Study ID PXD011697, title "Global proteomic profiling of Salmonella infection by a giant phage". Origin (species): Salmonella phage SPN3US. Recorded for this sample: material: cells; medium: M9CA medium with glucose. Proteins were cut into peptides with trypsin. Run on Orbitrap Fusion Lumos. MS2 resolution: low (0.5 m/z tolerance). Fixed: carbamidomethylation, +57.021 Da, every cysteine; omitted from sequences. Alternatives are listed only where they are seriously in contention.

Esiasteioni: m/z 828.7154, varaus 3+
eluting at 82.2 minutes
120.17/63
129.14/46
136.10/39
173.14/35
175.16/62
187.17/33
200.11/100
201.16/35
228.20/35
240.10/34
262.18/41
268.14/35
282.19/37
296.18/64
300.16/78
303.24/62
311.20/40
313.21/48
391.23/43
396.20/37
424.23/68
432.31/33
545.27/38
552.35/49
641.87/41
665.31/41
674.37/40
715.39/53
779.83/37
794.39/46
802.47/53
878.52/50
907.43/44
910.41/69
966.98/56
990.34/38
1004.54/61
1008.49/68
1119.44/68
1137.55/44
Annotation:
  120.17 F immonium
  136.10 Y immonium
  175.16 y1+
  268.14 a3+
  296.18 b3+
  303.24 y2+
  424.23 b4+
  432.31 y3+
  545.27 y4+
  552.35 b5+
  641.87 y10++
  665.31 b6+
  674.37 y5+
  715.39 y11++
  779.83 y12++
  802.47 y6+
  910.41 y14++
  966.98 y15++
  1004.54 y8+
  1119.44 y9+
ID: (-17.03)-QLAQQLNM(+15.99)EFYDSDQEIEKR
Confidence in the match: 0.99
Modified residues: cyclisation to pyroglutamate on the N-terminus and oxidation on M8 | Chemical formula: C106H162N28O39S | Calculated mass: 2483.1275 Da | Error: -1.2 ppm | Explained intensity: 53% | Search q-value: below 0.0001